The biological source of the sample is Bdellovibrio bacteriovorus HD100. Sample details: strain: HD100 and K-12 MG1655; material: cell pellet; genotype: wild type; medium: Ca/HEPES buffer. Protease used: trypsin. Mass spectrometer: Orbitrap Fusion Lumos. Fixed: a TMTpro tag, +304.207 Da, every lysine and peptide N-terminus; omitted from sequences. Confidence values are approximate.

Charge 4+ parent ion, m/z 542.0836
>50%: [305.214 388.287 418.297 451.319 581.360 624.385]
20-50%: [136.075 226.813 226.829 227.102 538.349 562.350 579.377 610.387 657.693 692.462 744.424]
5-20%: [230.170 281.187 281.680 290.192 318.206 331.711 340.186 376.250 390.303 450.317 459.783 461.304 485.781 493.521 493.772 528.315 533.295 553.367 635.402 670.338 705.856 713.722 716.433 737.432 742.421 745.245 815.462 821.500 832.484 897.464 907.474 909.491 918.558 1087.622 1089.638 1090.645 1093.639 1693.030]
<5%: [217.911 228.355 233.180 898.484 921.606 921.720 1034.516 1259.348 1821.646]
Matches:
1. IYYAKPELQK 0.80
2. IYYAKPEIQK 0.20
Labelled peaks (top candidate): {"136.075": "imm. Y", "227.102": "internal PE", "281.680": "y2-NH3²⁺", "290.192": "y2²⁺", "305.214": "cleaved tag", "340.186": "internal PEL", "390.303": "a1", "418.297": "b1", "451.319": "y1", "459.783": "y5²⁺", "553.367": "a2", "562.350": "y2-NH3", "579.377": "y2", "581.360": "b2", "624.385": "b5²⁺", "692.462": "y3", "716.433": "a3", "737.432": "b7²⁺", "744.424": "b3", "815.462": "b4", "821.500": "y4", "918.558": "y5"}